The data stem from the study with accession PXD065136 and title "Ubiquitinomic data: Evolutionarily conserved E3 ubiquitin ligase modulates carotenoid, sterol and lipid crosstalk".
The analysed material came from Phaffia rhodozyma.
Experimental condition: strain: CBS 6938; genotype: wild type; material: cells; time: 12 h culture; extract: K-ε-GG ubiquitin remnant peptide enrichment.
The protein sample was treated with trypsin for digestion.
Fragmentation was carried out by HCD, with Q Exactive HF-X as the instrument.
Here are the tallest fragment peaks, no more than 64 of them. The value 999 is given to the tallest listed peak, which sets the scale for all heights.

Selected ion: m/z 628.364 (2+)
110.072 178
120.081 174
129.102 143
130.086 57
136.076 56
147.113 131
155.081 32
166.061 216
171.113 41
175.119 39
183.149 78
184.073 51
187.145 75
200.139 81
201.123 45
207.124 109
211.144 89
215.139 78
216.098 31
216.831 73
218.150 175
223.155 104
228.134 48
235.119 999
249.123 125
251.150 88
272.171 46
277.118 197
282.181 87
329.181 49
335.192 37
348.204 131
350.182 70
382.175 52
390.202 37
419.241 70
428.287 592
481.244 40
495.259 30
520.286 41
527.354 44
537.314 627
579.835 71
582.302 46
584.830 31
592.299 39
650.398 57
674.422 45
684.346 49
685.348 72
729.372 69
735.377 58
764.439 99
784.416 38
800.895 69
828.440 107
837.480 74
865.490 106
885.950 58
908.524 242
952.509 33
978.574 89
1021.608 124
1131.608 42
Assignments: 235.119 -> b2; 428.287 -> y4; 908.524 -> y8; 110.072 -> imm. H; 218.150 -> y2; 120.081 -> imm. F; 129.102 -> y1-H2O; 147.113 -> y1; 348.204 -> b3; 1021.608 -> y9; 207.124 -> a2; 828.440 -> b7; 223.155 -> internal HI-CO; 211.144 -> internal PL; 251.150 -> internal HI; 282.181 -> internal PLA; 200.139 -> y2-H2O; 183.149 -> internal PL-CO; 837.480 -> y7; 579.835 -> y10++; 419.241 -> b4; 729.372 -> b6; 130.086 -> y1-NH3; 136.076 -> imm. Y; 382.175 -> internal AYF; 582.302 -> b5; 201.123 -> y2-NH3; 674.422 -> y6; 527.354 -> y5; 481.244 -> internal AYFV; 495.259 -> internal IAYF
Proposed sequence: PHIAYFVPLAK
Confidence: very strong, 99%
Elemental formula: C63H94N14O13
Matched intensity: 61%
Protein: Tyrosine--tRNA ligase (A0A0F7SRF6)
Location: 48-58
Protein's organism: Phaffia rhodozyma
Stretches of unproven order: P8-L9